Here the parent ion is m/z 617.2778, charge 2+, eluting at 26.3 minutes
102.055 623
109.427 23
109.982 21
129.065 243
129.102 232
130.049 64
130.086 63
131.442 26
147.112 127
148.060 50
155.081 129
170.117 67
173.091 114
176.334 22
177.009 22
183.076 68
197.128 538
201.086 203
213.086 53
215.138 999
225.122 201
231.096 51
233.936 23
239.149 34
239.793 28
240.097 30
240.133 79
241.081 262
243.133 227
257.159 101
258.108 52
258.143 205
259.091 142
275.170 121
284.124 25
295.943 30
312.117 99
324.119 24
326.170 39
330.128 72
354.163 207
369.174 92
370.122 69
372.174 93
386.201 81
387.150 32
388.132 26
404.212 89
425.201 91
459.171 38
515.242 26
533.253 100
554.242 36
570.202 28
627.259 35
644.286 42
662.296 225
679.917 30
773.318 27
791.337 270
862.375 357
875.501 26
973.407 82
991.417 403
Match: EIEAEEEEQK
Estimated confidence: 0.99
Mods: none
Monoisotopic mass: 1232.5408 Da
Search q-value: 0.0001
Source protein: Bm7779 (Bm7779, A0A0H5RZ24)
Residues: 96-105
Protein's organism: Brugia malayi
Neutral mass: 1232.541 Da
Order not shown by the fragments: E1-I2
Peak labels: 102.055 (a1), 129.102 (y1-H2O), 130.086 (y1-NH3), 147.112 (y1), 173.091 (internal-EA-CO), 183.076 (internal-EA-H2O), 201.086 (internal-EA), 215.138 (a2), 225.122 (b2-H2O), 231.096 (internal-EE-CO), 240.097 (internal-EQ-H2O), 241.081 (internal-EE-H2O), 243.133 (b2), 257.159 (y2-H2O), 258.108 (internal-EQ), 258.143 (y2-NH3), 259.091 (internal-EE), 275.170 (y2), 312.117 (internal-EAE-H2O), 330.128 (internal-EAE), 354.163 (b3-H2O), 370.122 (internal-EEE-H2O), 372.174 (b3), 386.201 (y3-H2O), 387.150 (internal-EEQ), 388.132 (internal-EEE), 404.212 (y3), 425.201 (b4-H2O), 459.171 (internal-EAEE), 515.242 (y4-H2O), 533.253 (y4), 554.242 (b5-H2O), 644.286 (y5-H2O), 662.296 (y5), 791.337 (y6), 862.375 (y7), 973.407 (y8-H2O), 991.417 (y8)

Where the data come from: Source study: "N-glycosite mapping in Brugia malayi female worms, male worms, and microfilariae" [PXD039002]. The sample analysed here came from Brugia malayi. Sample details: material: whole worms; time: adult male; treatment: PNGase F deglycosylation in 18O water; extract: total tryptic peptides (no enrichment). Proteins were cut into peptides with trypsin. Instrument used: Q Exactive.